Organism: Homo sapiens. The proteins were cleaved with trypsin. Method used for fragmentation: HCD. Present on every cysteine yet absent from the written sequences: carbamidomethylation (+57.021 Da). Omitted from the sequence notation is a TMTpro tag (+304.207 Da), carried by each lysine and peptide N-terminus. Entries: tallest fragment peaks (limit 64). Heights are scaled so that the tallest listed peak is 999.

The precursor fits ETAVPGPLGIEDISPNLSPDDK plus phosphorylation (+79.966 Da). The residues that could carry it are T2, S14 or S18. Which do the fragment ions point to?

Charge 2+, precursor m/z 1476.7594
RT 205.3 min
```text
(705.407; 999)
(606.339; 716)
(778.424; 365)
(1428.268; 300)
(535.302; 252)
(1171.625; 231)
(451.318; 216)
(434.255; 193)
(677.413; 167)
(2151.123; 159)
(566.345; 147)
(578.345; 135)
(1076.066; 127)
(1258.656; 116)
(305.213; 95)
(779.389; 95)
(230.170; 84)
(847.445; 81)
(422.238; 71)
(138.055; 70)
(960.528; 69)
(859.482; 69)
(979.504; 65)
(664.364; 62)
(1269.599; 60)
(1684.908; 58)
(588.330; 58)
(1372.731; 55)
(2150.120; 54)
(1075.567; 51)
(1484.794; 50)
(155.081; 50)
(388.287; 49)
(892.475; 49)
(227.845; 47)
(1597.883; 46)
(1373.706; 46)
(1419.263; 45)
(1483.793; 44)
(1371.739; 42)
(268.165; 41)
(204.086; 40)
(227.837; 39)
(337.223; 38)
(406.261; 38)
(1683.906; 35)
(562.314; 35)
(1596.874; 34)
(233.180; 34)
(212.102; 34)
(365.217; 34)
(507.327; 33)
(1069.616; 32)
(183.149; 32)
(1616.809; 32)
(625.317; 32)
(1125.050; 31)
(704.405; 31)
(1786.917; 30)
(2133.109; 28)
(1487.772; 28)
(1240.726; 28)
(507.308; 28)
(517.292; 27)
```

Assigned site S18: ETAVPGPLGIEDISPNLS[+79.9663]PDDK. The site that agrees with y8 at 1269.599 and b14 at 1683.906 is S18 and not S14. The observation of b2 at 535.302, b3 at 606.339 and b4 at 705.407 is consistent with S18 and inconsistent with T2.

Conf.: very high, 99%
Peak identities:
- y1, 451.318
- y2, 566.345
- y4, 778.424
- y8, 1269.599
- b1, 434.255
- b2, 535.302
- b3, 606.339
- b4, 705.407
- b6, 859.482
- b8, 1069.616
- b12, 1483.793
- b13, 1596.874
- b14, 1683.906
- y5-H3PO4, 847.445
- y6-H3PO4, 960.528
- y8-H3PO4, 1171.625
- y9-H3PO4, 1258.656
- y10-H3PO4, 1371.739
- y18-H3PO4, 2150.120
- y18-H3PO4++, 1075.567
- b2-H2O, 517.292
- b3-H2O, 588.330
- a1, 406.261
- a2, 507.308
- a3, 578.345
- a4, 677.413
- int PG, 155.081
- int PN, 212.102
- int AVP, 268.165
- int PGPL, 365.217
- int PGPLG, 422.238
- int PLGIED, 625.317
- cleaved tag, 305.213
- y18-H3PO4++ M+1, 1076.066
- y10-H3PO4 M+1, 1372.731
- b12 M+1, 1484.794
- b13 M+1, 1597.883
- b14 M+1, 1684.908